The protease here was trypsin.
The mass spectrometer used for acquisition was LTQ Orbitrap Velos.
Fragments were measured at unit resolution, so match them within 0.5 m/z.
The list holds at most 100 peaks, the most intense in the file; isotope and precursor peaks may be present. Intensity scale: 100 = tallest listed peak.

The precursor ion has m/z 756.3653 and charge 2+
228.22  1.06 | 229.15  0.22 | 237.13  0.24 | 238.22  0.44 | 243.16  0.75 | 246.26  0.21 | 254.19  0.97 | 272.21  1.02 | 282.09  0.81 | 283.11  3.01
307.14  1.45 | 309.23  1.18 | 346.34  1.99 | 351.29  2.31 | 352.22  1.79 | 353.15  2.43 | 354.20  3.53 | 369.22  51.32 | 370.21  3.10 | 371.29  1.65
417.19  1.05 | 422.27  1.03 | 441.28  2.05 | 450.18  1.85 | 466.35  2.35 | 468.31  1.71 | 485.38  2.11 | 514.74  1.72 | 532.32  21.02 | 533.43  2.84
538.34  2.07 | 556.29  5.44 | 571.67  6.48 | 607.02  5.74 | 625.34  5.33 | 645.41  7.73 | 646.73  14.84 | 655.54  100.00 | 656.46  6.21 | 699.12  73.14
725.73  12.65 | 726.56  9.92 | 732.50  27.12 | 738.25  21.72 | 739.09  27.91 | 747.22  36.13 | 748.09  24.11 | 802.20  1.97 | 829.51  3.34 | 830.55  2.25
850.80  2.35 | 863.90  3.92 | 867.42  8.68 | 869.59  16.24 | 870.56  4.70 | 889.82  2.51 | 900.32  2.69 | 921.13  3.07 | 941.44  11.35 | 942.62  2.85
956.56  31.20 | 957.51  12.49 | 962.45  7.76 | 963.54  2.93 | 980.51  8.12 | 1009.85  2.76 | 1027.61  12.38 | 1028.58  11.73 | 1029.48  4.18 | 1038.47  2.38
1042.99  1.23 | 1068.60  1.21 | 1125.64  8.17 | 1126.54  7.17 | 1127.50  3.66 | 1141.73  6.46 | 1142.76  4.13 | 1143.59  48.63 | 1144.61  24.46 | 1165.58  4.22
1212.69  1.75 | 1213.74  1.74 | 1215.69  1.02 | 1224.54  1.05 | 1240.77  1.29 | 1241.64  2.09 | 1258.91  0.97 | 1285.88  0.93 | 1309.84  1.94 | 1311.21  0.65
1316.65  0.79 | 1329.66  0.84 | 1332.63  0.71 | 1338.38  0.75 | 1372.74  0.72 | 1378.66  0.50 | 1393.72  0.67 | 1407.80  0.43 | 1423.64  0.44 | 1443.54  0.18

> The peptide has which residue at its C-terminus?
Arginine, R.

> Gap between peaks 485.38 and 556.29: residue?
A difference of 70.91 is observed; it matches alanine (A), residue mass 71.04.

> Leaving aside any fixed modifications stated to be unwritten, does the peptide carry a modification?
No, none to report.

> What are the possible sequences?
DSPANASHSLYPPR
Conf.: 0.99

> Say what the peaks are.
- b_3-NH3, 283.11
- y_3-H2O, 351.29
- b_4-H2O, 353.15
- b_4-NH3, 354.20
- y_3, 369.22
- y_3 13C, 370.21
- b_5, 485.38
- y_4, 532.32
- y_4 13C, 533.43
- b_6-H2O, 538.34
- b_6, 556.29
- y_11 2+, 607.02
- b_7-H2O, 625.34
- y_5, 645.41
- y_12 2+, 655.54
- y_13 2+, 699.12
- y_6, 732.50
- p-H2O 2+, 747.22
- b_9, 867.42
- y_7, 869.59
- y_7 13C, 870.56
- y_8, 956.56
- y_8 13C, 957.51
- b_10-H2O, 962.45
- b_10, 980.51
- y_9, 1027.61
- b_11-H2O, 1125.64
- y_10, 1141.73
- y_10 13C, 1142.76
- b_11, 1143.59
- b_11 13C, 1144.61

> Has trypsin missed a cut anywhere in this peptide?
Zero.

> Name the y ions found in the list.
y3, y4, y5, y6, y7, y8, y9, y10, y11, y12 and y13.

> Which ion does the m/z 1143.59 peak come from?
m/z 1143.59 is b_11: the first 11 residues (DSPANASHSLY), charge 1+.

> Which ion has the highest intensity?
The m/z 655.54 peak is y_12 2+, meaning the last 12 residues (PANASHSLYPPR), charge 2+.